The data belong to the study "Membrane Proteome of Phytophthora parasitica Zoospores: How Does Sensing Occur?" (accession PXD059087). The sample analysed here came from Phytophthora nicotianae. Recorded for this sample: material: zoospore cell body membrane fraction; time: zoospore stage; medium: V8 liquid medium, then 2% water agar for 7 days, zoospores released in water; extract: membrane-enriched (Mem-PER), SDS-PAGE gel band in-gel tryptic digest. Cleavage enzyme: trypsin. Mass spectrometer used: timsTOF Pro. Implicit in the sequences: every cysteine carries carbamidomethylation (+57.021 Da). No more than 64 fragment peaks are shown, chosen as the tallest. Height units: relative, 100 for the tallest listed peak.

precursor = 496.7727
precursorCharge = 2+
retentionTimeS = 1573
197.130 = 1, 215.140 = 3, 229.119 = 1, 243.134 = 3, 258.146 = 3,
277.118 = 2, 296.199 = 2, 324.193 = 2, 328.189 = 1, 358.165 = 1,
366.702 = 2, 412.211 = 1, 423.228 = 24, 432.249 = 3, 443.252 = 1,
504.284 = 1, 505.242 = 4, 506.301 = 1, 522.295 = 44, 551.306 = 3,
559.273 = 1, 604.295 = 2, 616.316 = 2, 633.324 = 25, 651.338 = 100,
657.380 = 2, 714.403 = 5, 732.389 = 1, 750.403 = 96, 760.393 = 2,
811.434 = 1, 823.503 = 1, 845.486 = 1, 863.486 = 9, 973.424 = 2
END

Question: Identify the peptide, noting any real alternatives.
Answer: ELVEVFEK
Certainty: 99%

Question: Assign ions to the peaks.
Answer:
| m/z | ion |
|---|---|
| 423.228 | y3 |
| 522.295 | y4 |
| 651.338 | y5 |
| 750.403 | y6 |
| 863.486 | y7 |
| 432.249 | y7²⁺ |
| 243.134 | b2 |
| 258.146 | y2-H2O |
| 504.284 | y4-H2O |
| 633.324 | y5-H2O |
| 732.389 | y6-H2O |
| 366.702 | y6-H2O²⁺ |
| 845.486 | y7-H2O |
| 324.193 | b3-H2O |
| 215.140 | a2 |
| 229.119 | internal VE |
| 277.118 | internal FE |
| 328.189 | internal VEV |

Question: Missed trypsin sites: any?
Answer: No.

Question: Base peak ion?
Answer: The signal at m/z 651.338 corresponds to y5, namely the last 5 residues (EVFEK), charge 1+.

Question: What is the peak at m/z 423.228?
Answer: The signal at m/z 423.228 corresponds to y3, namely the last 3 residues (FEK), charge 1+.